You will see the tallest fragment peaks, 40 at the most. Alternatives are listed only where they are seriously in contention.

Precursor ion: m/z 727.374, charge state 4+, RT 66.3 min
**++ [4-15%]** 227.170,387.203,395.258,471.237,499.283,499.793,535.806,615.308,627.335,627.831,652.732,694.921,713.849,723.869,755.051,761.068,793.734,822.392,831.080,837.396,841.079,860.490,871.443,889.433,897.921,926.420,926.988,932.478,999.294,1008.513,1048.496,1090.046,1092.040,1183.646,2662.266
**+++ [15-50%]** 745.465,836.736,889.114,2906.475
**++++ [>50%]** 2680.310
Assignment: LIATNNTYYLNKEDANAHDILLC[Carbamidomethyl]VK [probable]
Modified residues: carbamidomethylation on C23 | Chemical formula: C128H204N34O41S | Monoisotopic mass: 2905.4644 Da | Intensity explained: 54% | Bond coverage: 9 of 24 | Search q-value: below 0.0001
Matched peaks:
- y6, 745.465
- y7, 860.490
- y8^2, 499.283
- y16^2, 926.988
- y17^2, 1008.513
- y18^2, 1090.046
- y21^3, 836.736
- y23, 2680.310
- b6, 627.335
- y23-H2O, 2662.266
- p, 2906.475
- int LLC[Carbamidomethyl], 387.203

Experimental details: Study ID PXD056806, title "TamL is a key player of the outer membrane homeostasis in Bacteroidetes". Source organism: Flavobacterium johnsoniae. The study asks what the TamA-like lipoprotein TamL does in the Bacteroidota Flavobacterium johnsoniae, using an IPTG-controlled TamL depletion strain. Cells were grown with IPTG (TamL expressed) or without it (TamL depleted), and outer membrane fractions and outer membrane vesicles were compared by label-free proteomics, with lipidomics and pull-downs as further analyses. Sample details: medium: CYE medium. Cleavage enzyme: trypsin. These spectra were measured on timsTOF Pro.